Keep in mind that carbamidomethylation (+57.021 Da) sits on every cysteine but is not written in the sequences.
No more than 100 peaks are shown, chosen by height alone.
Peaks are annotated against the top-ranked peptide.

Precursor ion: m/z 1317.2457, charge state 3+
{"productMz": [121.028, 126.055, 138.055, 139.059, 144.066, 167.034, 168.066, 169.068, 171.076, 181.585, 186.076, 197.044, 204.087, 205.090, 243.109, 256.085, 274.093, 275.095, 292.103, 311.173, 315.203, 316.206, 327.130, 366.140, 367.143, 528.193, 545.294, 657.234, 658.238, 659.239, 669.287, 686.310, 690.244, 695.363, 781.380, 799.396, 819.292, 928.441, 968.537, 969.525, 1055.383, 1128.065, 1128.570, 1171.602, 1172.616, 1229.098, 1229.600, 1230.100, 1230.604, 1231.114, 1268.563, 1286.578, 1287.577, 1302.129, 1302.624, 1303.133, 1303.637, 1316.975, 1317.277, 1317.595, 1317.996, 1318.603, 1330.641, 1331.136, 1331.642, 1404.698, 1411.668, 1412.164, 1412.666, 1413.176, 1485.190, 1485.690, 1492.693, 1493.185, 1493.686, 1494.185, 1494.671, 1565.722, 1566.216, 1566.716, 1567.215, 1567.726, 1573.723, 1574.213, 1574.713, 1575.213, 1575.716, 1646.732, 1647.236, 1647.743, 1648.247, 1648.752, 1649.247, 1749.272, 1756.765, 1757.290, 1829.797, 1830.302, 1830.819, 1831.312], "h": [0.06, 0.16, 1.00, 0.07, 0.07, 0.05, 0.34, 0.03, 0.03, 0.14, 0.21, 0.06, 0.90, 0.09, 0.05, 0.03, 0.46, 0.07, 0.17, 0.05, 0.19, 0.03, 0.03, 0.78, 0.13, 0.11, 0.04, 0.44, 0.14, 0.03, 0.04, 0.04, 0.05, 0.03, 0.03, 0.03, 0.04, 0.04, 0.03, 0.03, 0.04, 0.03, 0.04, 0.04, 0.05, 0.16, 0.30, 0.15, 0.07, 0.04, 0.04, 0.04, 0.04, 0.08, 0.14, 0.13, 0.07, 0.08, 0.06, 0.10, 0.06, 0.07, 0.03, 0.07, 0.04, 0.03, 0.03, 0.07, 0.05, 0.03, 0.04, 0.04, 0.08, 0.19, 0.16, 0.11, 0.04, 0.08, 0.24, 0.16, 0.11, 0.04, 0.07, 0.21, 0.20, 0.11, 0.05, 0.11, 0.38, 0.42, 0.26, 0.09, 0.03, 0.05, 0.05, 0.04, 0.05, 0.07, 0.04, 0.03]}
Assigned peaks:
  138.055 HexNAc fragment
  139.059 HexNAc fragment 13C
  144.066 HexNAc fragment
  168.066 HexNAc-2H2O
  169.068 HexNAc-2H2O 13C
  186.076 HexNAc-H2O
  204.087 HexNAc
  205.090 HexNAc 13C
  243.109 int NQ
  274.093 NeuAc-H2O
  275.095 NeuAc-H2O 13C
  292.103 NeuAc
  311.173 int PVN
  315.203 y3
  316.206 y3 13C
  327.130 b4-H2O
  366.140 HexHexNAc
  367.143 HexHexNAc 13C
  528.193 Hex2HexNAc
  545.294 y5
  657.234 HexHexNAcNeuAc
  658.238 HexHexNAcNeuAc 13C
  659.239 HexHexNAcNeuAc 13C2
  669.287 b7-NH3
  686.310 b7
  781.380 b8-H2O
  799.396 b8
  928.441 b9
  968.537 y9
  1229.098 Y1²⁺
  1229.600 Y1²⁺ 13C
  1230.100 Y1²⁺ 13C2
  1230.604 Y1²⁺ 13C3
  1268.563 b13-H2O
  1286.578 b13
  1287.577 b13 13C
  1302.129 Y1+Fuc²⁺
  1302.624 Y1+Fuc²⁺ 13C
  1303.133 Y1+Fuc²⁺ 13C2
  1303.637 Y1+Fuc²⁺ 13C3
  1330.641 Y2²⁺
  1331.136 Y2²⁺ 13C
  1331.642 Y2²⁺ 13C2
  1411.668 Y3²⁺
  1412.164 Y3²⁺ 13C
  1412.666 Y3²⁺ 13C2
  1413.176 Y3²⁺ 13C3
  1492.693 Y4²⁺
  1493.185 Y4²⁺ 13C
  1493.686 Y4²⁺ 13C2
  1494.185 Y4²⁺ 13C3
  1573.723 Y5²⁺
  1574.213 Y5²⁺ 13C
  1574.713 Y5²⁺ 13C2
  1575.213 Y5²⁺ 13C3
Rank 1: ADGTVNQIEGEATPVN[Glycan:HexNAc3Hex4Fuc1NeuAc1]LTEPAK with an M+1 precursor (prob. 90%)
Modifications: an N-glycan of composition HexNAc3Hex4Fuc1NeuAc1 on N16; Elemental formula: C160H262N30O84; Taxon: Homo sapiens; Precursor neutral mass: 3948.715 Da (M+1 peak); Order not shown by the fragments: A1-Q7, G10-T13, P14-L17, T18-E19, P20-K22

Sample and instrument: The biological material was derived from Homo sapiens. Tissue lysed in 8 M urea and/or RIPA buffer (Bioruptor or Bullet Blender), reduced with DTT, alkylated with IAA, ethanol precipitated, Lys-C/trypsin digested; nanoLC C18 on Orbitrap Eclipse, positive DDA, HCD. Experimental condition: material: sural nerve tissue, fresh frozen; extract: 8 M urea, Bioruptor sonication. Enzyme used for proteolysis: trypsin. The peptide ions were fragmented by HCD; the mass spectrometer was Orbitrap Eclipse.